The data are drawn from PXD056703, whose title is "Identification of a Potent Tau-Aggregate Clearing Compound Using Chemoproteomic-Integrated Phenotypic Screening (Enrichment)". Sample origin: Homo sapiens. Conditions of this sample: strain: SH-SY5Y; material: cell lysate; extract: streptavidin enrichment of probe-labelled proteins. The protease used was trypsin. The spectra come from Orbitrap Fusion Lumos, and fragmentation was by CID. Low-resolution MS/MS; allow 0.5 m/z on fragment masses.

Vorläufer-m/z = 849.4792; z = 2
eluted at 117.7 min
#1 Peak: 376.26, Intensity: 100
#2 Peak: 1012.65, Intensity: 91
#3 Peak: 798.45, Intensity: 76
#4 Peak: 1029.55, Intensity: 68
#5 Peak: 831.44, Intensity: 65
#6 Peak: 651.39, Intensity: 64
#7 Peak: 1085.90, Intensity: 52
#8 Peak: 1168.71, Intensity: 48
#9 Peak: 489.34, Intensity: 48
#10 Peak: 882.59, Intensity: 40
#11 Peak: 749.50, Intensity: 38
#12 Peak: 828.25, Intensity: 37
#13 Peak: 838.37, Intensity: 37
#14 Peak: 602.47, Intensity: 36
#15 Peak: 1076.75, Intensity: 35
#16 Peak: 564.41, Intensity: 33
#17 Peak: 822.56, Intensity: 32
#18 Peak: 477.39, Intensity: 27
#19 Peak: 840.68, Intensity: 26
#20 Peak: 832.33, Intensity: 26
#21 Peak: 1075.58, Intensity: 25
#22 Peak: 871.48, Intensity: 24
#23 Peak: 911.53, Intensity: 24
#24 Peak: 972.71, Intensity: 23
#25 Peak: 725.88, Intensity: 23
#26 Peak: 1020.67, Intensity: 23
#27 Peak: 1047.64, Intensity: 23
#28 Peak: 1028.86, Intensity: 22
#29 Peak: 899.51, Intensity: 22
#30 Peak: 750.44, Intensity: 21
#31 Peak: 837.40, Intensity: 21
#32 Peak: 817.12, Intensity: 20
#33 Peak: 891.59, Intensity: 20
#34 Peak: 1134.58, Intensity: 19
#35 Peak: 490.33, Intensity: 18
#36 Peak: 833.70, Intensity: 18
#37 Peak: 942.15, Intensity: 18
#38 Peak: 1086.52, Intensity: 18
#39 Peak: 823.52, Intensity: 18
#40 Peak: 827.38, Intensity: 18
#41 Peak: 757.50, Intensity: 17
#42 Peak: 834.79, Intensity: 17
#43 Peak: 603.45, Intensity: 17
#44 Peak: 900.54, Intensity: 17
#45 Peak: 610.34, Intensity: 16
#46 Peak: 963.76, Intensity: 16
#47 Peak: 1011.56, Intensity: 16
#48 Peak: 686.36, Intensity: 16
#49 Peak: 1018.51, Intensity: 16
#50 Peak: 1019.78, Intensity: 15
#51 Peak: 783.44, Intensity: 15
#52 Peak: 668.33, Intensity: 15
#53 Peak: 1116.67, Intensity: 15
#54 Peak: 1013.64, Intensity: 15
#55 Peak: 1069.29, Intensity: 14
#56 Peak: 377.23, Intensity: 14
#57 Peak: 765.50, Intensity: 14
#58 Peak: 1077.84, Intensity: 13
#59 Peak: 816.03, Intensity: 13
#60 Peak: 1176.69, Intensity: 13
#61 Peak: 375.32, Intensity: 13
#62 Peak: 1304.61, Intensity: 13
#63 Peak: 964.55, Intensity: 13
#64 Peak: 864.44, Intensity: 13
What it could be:
* ESSIIGVTLFSSTK(tmt) (high, 99%)
Error: -0.7 ppm | Bonds covered: 8 of 13 | Source protein: Quinone oxidoreductase (CRYZ, Q08257) | Residues: 263-276 | Stretches of unproven order: E1-I5, G6-V7
Labelled peaks: 376.26 y1, 477.39 y2, 564.41 y3, 651.39 y4, 798.45 y5, 911.53 y6, 1012.65 y7, 1168.71 y9, 686.36 b7, 1047.64 b10, 1134.58 b11, 668.33 b7-18, 1029.55 b10-18, 1116.67 b11-18, 1304.61 b13-18, 840.68 parent-18(2+), 377.23 y1 13C, 1013.64 y7 13C